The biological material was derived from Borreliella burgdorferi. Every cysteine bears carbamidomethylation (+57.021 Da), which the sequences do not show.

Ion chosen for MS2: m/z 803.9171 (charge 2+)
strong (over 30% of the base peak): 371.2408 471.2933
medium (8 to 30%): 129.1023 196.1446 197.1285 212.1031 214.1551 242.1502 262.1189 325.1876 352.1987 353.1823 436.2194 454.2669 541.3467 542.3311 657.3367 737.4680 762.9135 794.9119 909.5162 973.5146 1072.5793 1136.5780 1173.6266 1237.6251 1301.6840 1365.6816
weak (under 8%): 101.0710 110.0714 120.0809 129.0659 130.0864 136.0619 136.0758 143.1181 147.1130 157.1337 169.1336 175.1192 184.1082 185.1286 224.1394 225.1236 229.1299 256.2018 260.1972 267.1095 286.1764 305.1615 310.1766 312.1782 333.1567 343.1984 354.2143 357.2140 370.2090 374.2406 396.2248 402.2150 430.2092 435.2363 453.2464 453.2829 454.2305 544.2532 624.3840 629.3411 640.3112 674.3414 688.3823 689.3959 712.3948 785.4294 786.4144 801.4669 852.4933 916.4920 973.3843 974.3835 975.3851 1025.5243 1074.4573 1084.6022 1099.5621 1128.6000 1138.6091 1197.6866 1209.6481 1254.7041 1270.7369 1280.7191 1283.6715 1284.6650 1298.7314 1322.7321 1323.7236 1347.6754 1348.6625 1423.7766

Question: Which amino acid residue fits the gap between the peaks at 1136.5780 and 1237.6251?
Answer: Subtraction gives 101.0471, which matches the residue mass of threonine (T) (101.0477).

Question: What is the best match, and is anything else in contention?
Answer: QIQTYGDIM[Oxidation]GIPVR, 99%

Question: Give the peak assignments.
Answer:
y1 175.1192
y3 371.2408
y5 541.3467
y6 688.3823
y7 801.4669
y8 916.4920
y9 973.5146
y10 1136.5780
y11 1237.6251
y12 1365.6816
b2 242.1502
b3 370.2090
y3-NH3 354.2143
y6-CH4SO 624.3840
y7-CH4SO 737.4680
y8-CH4SO 852.4933
y9-CH4SO 909.5162
y10-CH4SO 1072.5793
y11-CH4SO 1173.6266
y12-CH4SO 1301.6840
y12-H2O 1347.6754
y12-NH3 1348.6625
b2-H2O 224.1394
b2-NH3 225.1236
b3-H2O 352.1987
b3-NH3 353.1823
b4-H2O 453.2464
b4-NH3 454.2305
a1 101.0710
a2 214.1551
prec-H2O^2 794.9119
internal IQT-H2O 325.1876
internal IQT 343.1984
imm Y 136.0758
y6 13C 689.3959